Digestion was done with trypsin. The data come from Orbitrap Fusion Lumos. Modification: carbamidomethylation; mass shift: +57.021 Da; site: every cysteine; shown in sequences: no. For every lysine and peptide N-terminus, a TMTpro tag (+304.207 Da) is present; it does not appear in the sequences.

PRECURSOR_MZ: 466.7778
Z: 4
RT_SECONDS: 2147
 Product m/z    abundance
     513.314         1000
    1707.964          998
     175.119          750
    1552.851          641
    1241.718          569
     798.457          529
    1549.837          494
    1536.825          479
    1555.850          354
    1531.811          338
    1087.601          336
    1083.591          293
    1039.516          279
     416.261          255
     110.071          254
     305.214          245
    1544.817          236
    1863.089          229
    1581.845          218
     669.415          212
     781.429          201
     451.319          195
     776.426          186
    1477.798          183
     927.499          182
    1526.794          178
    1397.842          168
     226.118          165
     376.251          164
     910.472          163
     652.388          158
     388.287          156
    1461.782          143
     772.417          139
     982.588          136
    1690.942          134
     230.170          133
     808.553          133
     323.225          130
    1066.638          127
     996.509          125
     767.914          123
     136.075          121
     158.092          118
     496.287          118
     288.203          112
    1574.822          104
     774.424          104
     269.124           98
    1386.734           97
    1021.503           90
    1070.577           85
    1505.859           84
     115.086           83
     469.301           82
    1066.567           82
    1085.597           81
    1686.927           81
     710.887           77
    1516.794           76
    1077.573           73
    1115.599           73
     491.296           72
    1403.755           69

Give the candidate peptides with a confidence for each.
AKEEERPQIR
ID confidence: confident, 99%

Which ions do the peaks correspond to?
513.314 = y4; 175.119 = y1; 798.457 = y6; 1039.516 = y8-17; 416.261 = y3; 305.214 = cleaved tag; 669.415 = y5; 781.429 = y6-17; 927.499 = y7; 376.251 = b1; 910.472 = y7-17; 652.388 = y5-17; 808.553 = b2; 1066.638 = b4; 158.092 = y1-17; 496.287 = y4-17; 288.203 = y2; 469.301 = b3^2+

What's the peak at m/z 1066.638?
The peak at m/z 1066.638 is assigned to b4, which represents the first 4 residues (AKEE), charge 1+.